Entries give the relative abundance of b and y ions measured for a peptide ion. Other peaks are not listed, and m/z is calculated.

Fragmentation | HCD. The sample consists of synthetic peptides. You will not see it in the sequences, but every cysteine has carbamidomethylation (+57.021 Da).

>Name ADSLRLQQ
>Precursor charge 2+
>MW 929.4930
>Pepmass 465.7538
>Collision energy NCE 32
(147.076 39.0%) "y1"
(187.071 39.0%) "b2"
(274.103 11.0%) "b3"
(275.135 5.0%) "y2"
(388.219 2.0%) "y3"
(543.289 25.0%) "b5"
(544.320 30.0%) "y4"
(656.373 13.0%) "b6"
(657.404 26.0%) "y5"
(744.436 100.0%) "y6"
(784.431 28.0%) "b7"
(859.463 31.0%) "y7"

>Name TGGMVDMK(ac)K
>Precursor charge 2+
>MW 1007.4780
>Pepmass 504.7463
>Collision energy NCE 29
(147.113 12.0%) "y1"
(159.076 49.0%) "b2"
(216.098 75.0%) "b3"
(317.218 27.0%) "y2"
(331.681 4.0%) "y5++"
(347.138 19.0%) "b4"
(397.201 3.0%) "y6++"
(446.207 6.0%) "b5"
(448.259 30.0%) "y3"
(454.222 2.0%) "y8++"
(561.234 1.0%) "b6"
(563.286 83.0%) "y4"
(662.354 100.0%) "y5"
(793.395 25.0%) "y6"
(850.416 68.0%) "y7"
(907.438 52.0%) "y8"

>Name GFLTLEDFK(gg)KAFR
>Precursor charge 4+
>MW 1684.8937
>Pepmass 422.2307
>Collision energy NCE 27
(175.119 5.0%) "y1"
(205.097 23.0%) "b2"
(318.181 6.0%) "b3"
(322.187 5.0%) "y2"
(382.232 9.0%) "y5++"
(393.224 12.0%) "y3"
(419.229 5.0%) "b4"
(423.231 5.0%) "y9+++"
(455.767 20.0%) "y6++"
(456.914 7.0%) "y10+++"
(494.609 3.0%) "y11+++"
(513.280 43.0%) "y7++"
(521.319 13.0%) "y4"
(532.313 2.0%) "b5"
(577.801 92.0%) "y8++"
(634.343 100.0%) "y9++"
(684.867 64.0%) "y10++"
(763.457 6.0%) "y5"
(910.526 3.0%) "y6"
(1025.553 5.0%) "y7"
(1154.595 3.0%) "y8"

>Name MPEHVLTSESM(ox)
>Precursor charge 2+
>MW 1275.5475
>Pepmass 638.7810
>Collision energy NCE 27
(166.053 80.0%) "y1"
(253.085 100.0%) "y2"
(382.128 5.0%) "y3"
(469.160 14.0%) "y4"
(495.202 7.0%) "b4"
(512.742 4.0%) "b9++"
(556.258 4.0%) "b10++"
(570.208 15.0%) "y5"
(573.261 4.0%) "y10++"
(594.270 28.0%) "b5"
(683.292 7.0%) "y6"
(707.354 35.0%) "b6"
(808.402 23.0%) "b7"
(895.434 10.0%) "b8"
(1024.477 47.0%) "b9"
(1111.509 31.0%) "b10"
(1145.514 7.0%) "y10"

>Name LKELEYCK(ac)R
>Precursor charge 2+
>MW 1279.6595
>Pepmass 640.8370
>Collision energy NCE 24
(175.119 4.0%) "y1"
(242.186 35.0%) "b2"
(345.224 2.0%) "y2"
(371.229 22.0%) "b3"
(484.313 8.0%) "b4"
(505.255 11.0%) "y3"
(584.295 42.0%) "y8++"
(613.356 11.0%) "b5"
(668.318 33.0%) "y4"
(776.419 4.0%) "b6"
(797.361 37.0%) "y5"
(910.445 38.0%) "y6"
(936.450 1.0%) "b7"
(1039.488 100.0%) "y7"
(1106.555 3.0%) "b8"

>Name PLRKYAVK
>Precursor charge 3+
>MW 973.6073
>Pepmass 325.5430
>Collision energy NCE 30
(147.113 97.0%) "y1"
(184.126 5.0%) "b3++"
(211.144 10.0%) "b2"
(240.644 3.0%) "y4++"
(246.181 25.0%) "y2"
(248.174 7.0%) "b4++"
(317.218 18.0%) "y3"
(329.705 20.0%) "b5++"
(365.224 44.0%) "b6++"
(367.245 14.0%) "b3"
(382.742 14.0%) "y6++"
(414.758 15.0%) "b7++"
(439.285 100.0%) "y7++"
(480.282 8.0%) "y4"
(495.340 18.0%) "b4"
(608.377 5.0%) "y5"
(658.404 14.0%) "b5"
(729.441 31.0%) "b6"

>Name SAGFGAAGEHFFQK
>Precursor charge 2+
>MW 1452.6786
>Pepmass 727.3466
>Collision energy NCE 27
(147.113 16.0%) "y1"
(159.076 15.0%) "b2"
(216.098 34.0%) "b3"
(275.171 11.0%) "y2"
(363.166 11.0%) "b4"
(420.188 7.0%) "b5"
(422.240 19.0%) "y3"
(446.719 2.0%) "y7++"
(482.238 5.0%) "y8++"
(491.225 10.0%) "b6"
(517.756 9.0%) "y9++"
(546.267 37.0%) "y10++"
(562.262 6.0%) "b7"
(569.308 21.0%) "y4"
(590.265 1.0%) "b12++"
(619.283 2.0%) "b8"
(619.801 39.0%) "y11++"
(648.312 94.0%) "y12++"
(654.294 2.0%) "b13++"
(683.831 15.0%) "y13++"
(706.367 24.0%) "y5"
(748.326 4.0%) "b9"
(835.410 8.0%) "y6"
(885.385 10.0%) "b10"
(892.431 60.0%) "y7"
(963.468 69.0%) "y8"
(1032.453 13.0%) "b11"
(1034.505 29.0%) "y9"
(1091.527 100.0%) "y10"
(1179.522 13.0%) "b12"
(1238.595 7.0%) "y11"
(1295.617 14.0%) "y12"
(1307.580 15.0%) "b13"

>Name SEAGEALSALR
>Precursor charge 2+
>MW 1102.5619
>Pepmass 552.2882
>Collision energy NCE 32
(175.119 9.0%) "y1"
(217.082 100.0%) "b2"
(288.119 18.0%) "b3"
(288.203 5.0%) "y2"
(345.140 6.0%) "b4"
(359.240 9.0%) "y3"
(446.272 41.0%) "y4"
(474.183 4.0%) "b5"
(545.220 2.0%) "b6"
(559.356 40.0%) "y5"
(630.393 65.0%) "y6"
(759.436 20.0%) "y7"
(816.457 72.0%) "y8"
(887.495 100.0%) "y9"